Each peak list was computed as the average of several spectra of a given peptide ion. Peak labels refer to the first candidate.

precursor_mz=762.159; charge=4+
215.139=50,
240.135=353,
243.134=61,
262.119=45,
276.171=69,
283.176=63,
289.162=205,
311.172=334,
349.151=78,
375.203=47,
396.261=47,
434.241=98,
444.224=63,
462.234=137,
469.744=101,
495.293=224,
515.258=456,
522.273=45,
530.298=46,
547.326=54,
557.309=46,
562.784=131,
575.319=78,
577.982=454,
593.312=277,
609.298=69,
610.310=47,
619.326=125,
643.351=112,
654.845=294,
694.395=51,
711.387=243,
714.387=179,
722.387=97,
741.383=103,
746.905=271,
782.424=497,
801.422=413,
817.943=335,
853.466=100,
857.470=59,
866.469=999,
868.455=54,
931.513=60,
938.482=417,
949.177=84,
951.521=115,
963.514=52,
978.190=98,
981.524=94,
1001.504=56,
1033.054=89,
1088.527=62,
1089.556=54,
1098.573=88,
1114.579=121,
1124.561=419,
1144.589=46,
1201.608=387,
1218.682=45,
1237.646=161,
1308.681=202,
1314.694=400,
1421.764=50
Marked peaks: y16^2+ at 866.469; y14^2+ at 782.424; y4 at 515.258; y16^3+ at 577.982; y9 at 1124.561; y8 at 938.482; y7 at 801.422; b12 at 1314.694; b11 at 1201.608; b3-H2O at 240.135; y15^2+ at 817.943; internal PAAA at 311.172; y11^2+ at 654.845; y13^2+ at 746.905; y12^2+ at 711.387; internal PAAAIA at 495.293; y2 at 289.162; y11 at 1308.681; y6 at 714.387; y10 at 1237.646; b5 at 462.234; y9^2+ at 562.784; y10^2+ at 619.326; y18^2+ at 951.521; y5 at 643.351; y8^2+ at 469.744; a5 at 434.241; y27^3+ at 978.190; b7 at 722.387; b9 at 981.524; y19^2+ at 1033.054; y20^2+ at 1098.573; y26^3+ at 949.177; internal SGGF at 349.151; b6 at 575.319; internal FK at 276.171; b5-H2O at 444.224; y16-H2O^2+ at 857.470; a6 at 547.326; b9-H2O at 963.514; a7 at 694.395; y12 at 1421.764; internal GGFL at 375.203; b6-H2O at 557.309; b10 at 1144.589; internal GGF at 262.119
Sequence: LSGGFLFKMYGLPAAAIAIWHSAKPENR 99%
Formula: C143H217N37O35S; Calculated mass: 3044.6059 Da; Explained intensity: 87%; Cleavages seen: 23 of 27; Source protein: PTS system glucose-specific EIICB component (ptsG, P69786); Position in protein: 250-277

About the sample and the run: Biological source: Escherichia coli. Fragmentation method: HCD.